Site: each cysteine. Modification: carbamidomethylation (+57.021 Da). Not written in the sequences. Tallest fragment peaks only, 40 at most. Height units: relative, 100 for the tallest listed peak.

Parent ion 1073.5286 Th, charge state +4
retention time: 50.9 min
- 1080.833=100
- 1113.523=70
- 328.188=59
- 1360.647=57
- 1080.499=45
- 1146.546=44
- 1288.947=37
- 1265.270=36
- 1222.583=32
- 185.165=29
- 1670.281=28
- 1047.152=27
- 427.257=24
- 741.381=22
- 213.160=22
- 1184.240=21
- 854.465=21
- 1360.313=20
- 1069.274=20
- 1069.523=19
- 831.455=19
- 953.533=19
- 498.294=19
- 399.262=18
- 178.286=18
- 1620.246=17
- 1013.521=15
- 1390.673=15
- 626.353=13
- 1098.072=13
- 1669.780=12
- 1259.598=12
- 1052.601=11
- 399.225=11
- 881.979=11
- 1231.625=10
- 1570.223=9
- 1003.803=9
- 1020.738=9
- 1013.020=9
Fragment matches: 831.455: y15²⁺ | 881.979: y16²⁺ | 1013.020: y18²⁺ | 1098.072: y20²⁺ | 1003.803: y27³⁺ | 1620.246: y29²⁺ | 1080.499: y29³⁺ | 1669.780: y30²⁺ | 1113.523: y30³⁺ | 1146.546: y31³⁺ | 1184.240: y32³⁺ | 1222.583: y33³⁺ | 1265.270: y34³⁺ | 1288.947: y35³⁺ | 1360.313: y37³⁺ | 213.160: b2 | 328.188: b3 | 427.257: b4 | 498.294: b5 | 626.353: b6 | 741.381: b7 | 854.465: b8 | 953.533: b9 | 1052.601: b10 | 185.165: a2 | 399.262: a4 | 1069.274: parent-NH3⁴⁺ | 1013.521: y18²⁺ M+1 | 1069.523: parent-NH3⁴⁺ M+1 | 1080.833: y29³⁺ M+1 | 1360.647: y37³⁺ M+1 | 1670.281: y30²⁺ M+1
Assignment: LVDVAQDLVVTEDDCGTHEGIMMTPVIE[Dehydrated]GGDVKEPLRDR (confidence 0.10); or LVDVAQDLVVTEDDCGTHEGIMMTPVIEGGDVKE[Dehydrated]PLRDR (confidence 0.10); or LVDVAQDLVVTEDDCGTHEGIMMTPVIEGGD[Dehydrated]VKEPLRDR (confidence 0.10); or LVDVAQDLVVTEDDCGTHEGIMMTPVIEGGDVKEPLRD[Dehydrated]R (confidence 0.10); or other (confidence 0.60)
The peaks do not settle the modification site.

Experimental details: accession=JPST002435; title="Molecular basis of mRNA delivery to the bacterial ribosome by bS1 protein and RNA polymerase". The sample analysed here came from Escherichia coli. Experimental condition: fraction: peptide SEC fraction 5. The peptides result from digestion with trypsin. The measurements used Orbitrap Fusion Lumos as the mass spectrometer and HCD for fragmentation.